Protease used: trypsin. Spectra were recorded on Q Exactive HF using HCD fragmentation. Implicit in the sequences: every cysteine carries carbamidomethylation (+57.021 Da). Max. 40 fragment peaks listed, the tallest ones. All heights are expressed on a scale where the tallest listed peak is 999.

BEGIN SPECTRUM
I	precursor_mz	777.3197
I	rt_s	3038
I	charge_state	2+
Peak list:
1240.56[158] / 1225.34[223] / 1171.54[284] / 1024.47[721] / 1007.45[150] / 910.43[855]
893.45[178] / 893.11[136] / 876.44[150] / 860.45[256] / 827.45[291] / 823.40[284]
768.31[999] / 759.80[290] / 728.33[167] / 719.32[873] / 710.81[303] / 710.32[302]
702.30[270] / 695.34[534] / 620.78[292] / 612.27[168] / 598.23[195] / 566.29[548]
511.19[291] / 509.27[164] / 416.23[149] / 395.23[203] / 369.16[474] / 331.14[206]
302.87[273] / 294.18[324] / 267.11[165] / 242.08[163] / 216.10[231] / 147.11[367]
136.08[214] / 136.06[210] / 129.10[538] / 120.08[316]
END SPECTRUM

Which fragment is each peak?
147.11 = y1 | 294.18 = y2 | 395.23 = y3 | 509.27 = y4 | 566.29 = y5 | 695.34 = y6 | 823.40 = y7 | 910.43 = y8 | 1024.47 = y9 | 1171.54 = y10 | 216.10 = b2 | 129.10 = y1-H2O | 1007.45 = y9-NH3 | 1240.56 = y11-H3PO4 | 620.78 = y11-H3PO4++ | 728.33 = prec-H3PO4++ | 768.31 = prec-H2O++ | 120.08 = imm F

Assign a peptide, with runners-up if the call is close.
1. QSS(ph)FNSQEGNTFK (95%)

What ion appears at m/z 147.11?
The ion observed at m/z 147.11 is y1. It represents the last residue (K), charge 1+.

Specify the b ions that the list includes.
b2.

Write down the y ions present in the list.
y1, y2, y3, y4, y5, y6, y7, y8, y9 and y10.

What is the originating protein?
Transient receptor potential cation channel subfamily M member 3 (TRPM3, Q9HCF6), residues 1323 to 1335.